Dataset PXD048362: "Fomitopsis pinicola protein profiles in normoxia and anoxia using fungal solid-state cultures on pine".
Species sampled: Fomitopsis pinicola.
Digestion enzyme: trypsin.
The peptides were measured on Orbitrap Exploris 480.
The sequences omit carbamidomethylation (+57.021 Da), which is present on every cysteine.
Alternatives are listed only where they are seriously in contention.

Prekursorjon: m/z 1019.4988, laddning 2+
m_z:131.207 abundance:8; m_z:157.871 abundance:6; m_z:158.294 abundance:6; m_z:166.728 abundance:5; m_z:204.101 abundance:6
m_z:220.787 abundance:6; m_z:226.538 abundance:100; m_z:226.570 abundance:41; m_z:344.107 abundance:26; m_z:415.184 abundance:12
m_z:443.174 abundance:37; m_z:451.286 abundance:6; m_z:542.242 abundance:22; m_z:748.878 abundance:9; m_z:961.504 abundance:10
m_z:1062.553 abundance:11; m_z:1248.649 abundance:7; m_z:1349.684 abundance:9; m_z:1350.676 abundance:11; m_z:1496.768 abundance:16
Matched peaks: 344.107 (b3) | 415.184 (a4) | 443.174 (b4) | 542.242 (b5) | 748.878 (y13++) | 961.504 (y9) | 1062.553 (y10) | 1248.649 (y11) | 1349.684 (y12) | 1350.676 (y12 M+1) | 1496.768 (y13)
Rank 1: [+42.0106]-ADDVVFTWTSGGKQQTQK (fairly confident)
Mods: acetylation on the N-terminus
Elemental formula: C89H136N24O31
Precursor error: +1.3 ppm
Protein: Uncharacterized protein (FOMPIDRAFT_1062930, S8DQJ9)
Protein positions: 2-19
Precursor neutral mass: 2036.983 Da